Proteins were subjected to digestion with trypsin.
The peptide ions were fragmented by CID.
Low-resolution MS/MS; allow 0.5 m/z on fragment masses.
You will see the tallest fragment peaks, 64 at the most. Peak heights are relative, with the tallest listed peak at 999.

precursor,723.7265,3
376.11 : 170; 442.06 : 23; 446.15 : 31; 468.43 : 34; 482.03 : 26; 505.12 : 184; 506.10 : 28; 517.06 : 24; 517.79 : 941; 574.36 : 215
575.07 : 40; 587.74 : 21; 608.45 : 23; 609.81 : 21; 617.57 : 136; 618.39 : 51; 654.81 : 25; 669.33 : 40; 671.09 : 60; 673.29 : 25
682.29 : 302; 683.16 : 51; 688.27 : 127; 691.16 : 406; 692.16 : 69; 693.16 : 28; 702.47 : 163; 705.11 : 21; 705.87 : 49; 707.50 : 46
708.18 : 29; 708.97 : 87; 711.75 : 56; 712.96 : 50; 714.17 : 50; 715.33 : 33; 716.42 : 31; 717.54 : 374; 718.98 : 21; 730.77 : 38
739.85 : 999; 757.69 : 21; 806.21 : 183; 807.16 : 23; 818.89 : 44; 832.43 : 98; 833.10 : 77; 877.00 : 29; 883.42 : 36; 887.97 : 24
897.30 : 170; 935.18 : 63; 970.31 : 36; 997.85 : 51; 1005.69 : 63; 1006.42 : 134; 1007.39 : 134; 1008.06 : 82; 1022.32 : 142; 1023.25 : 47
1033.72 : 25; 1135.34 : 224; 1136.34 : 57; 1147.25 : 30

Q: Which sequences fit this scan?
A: (tmt)-K(tmt)GSSTDISEDWEK(tmt) (prob. 0.99)

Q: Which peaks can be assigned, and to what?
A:
- 376.11: y1
- 505.12: y2
- 506.10: y2 iso1
- 517.79: b6++
- 574.36: b7++
- 617.57: b8++
- 682.29: b9++
- 691.16: y3
- 692.16: y3 iso1
- 717.54: p-H2O+++
- 739.85: b10++
- 806.21: y4
- 807.16: y4 iso1
- 897.30: b12++
- 1006.42: a6
- 1022.32: y6
- 1023.25: y6 iso1
- 1135.34: y7
- 1136.34: y7 iso1

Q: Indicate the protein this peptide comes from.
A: BSD domain-containing protein 1 (Bsdc1, Q80Y55), residues 382 to 394.

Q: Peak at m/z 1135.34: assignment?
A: That's y7 at m/z 1135.34, in other words the last 7 residues (ISEDWEK), charge 1+.

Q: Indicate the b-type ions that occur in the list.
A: b6, b7, b8, b9, b10 and b12.

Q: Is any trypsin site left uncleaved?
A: The enzyme failed to cut after K1, giving a count of 1.